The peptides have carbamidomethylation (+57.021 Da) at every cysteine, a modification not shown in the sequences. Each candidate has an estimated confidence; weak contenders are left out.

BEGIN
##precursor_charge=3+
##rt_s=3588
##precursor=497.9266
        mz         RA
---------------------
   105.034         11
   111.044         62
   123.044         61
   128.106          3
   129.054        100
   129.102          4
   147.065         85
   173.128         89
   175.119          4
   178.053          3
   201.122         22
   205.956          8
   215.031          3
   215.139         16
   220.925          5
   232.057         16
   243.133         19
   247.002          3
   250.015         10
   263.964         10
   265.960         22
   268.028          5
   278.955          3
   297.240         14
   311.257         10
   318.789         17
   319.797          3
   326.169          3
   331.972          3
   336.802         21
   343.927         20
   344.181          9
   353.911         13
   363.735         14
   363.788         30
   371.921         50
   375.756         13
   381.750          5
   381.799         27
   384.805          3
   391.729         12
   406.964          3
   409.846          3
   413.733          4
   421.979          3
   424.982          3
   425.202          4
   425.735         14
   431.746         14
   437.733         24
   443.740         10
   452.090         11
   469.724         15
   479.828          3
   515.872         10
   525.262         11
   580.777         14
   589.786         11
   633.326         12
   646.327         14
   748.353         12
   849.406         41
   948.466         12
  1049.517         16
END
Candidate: TVIETVTDSENKR
ID confidence: 99%
Could also be: -
Calculated mass: 1490.7577 Da | Precursor mass error: +0.2 ppm | Share of listed intensity explained: 25% | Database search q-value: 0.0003 | Species: Trypanosoma cruzi | Neutral mass: 1490.758 Da | Residues the ladder does not order: T1-V2, S9-K12
Assigned peaks: 173.128 is a2, 175.119 is y1, 201.122 is b2, 326.169 is int IET-18, 344.181 is int IET, 425.202 is y7^2, 525.262 is y9^2, 580.777 is y10-18^2, 589.786 is y10^2, 633.326 is y5, 646.327 is y11^2, 748.353 is y6, 849.406 is y7, 948.466 is y8, 1049.517 is y9

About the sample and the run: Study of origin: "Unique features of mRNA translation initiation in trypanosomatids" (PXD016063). Species listed for the study: Leishmania tarentolae and Trypanosoma cruzi strain CL Brener. The peptides come from proteins digested with trypsin. Instrument = Q Exactive.